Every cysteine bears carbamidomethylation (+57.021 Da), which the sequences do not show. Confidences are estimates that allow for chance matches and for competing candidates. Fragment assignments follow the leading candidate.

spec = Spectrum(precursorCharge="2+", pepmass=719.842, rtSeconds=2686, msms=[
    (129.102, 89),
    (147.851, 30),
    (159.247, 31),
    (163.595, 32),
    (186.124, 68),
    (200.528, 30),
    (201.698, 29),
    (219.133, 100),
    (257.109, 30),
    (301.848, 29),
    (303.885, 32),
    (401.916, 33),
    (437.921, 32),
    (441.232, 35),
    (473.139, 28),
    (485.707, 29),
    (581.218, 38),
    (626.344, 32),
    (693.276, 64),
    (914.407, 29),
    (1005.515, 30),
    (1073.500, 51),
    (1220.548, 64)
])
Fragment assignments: 186.124 b2; 219.133 y2; 441.232 internal-PTLE; 626.344 b6; 1073.500 b11; 1220.548 b12
Rank 1: GKPTLESSSDAM[Oxidation]TV
Estimated probability: 75%

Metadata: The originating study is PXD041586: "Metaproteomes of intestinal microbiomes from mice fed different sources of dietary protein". Sample details: strain: C57BL/6J; material: feces; treatment: 20% casein protein diet. The sample was digested using trypsin. Data were collected with HCD fragmentation on Q Exactive HF.